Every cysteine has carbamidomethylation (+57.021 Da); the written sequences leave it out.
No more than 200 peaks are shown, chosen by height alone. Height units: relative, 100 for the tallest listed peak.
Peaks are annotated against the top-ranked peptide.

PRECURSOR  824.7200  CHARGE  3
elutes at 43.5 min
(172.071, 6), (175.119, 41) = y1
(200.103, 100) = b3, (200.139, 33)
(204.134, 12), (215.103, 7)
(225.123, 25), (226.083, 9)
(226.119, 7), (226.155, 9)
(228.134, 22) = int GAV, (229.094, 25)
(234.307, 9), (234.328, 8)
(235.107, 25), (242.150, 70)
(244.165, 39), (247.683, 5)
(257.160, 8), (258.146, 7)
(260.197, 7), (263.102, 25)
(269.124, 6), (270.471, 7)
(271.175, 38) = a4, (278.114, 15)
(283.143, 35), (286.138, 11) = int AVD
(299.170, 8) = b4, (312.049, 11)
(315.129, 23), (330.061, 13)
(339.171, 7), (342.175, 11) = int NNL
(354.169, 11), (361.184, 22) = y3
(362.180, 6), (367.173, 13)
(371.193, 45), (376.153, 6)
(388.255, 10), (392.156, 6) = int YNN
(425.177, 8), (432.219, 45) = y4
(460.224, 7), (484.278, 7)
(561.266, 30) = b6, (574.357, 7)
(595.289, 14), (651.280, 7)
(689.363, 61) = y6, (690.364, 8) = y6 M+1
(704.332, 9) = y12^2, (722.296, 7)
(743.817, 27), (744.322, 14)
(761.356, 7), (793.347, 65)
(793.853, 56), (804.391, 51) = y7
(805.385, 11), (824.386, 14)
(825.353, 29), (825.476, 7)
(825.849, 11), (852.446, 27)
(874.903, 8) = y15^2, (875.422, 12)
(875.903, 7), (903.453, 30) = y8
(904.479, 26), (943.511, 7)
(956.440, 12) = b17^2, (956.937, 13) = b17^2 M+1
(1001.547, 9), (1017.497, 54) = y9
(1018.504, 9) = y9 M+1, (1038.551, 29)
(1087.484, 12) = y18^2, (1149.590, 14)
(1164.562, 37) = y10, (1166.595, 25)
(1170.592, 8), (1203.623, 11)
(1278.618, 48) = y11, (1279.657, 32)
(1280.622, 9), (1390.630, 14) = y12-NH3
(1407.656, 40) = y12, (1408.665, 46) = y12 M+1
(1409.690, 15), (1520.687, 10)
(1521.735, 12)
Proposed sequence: AGAVDFYNNLENFNVDKEAGER (0.99)
Molecular formula: C107H158N30O38
Protein match: Glycogen [starch] synthase, muscle (GYS1, P13807)
Position in protein: 215-236
Observed mass: 2471.138 Da
Order not fixed by the main ion series: A1-A3, D5-F6, N8-L10, G20-E21

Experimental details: Sample source (organism): Homo sapiens. Sample conditions: material: lung tissue; clinical group: lung squamous cell carcinoma tumor; method: label-free LC-MS/MS, Q Exactive, basic reversed-phase fractionation; fraction: bRPLC fraction 05. The technique used to fragment the peptides was HCD.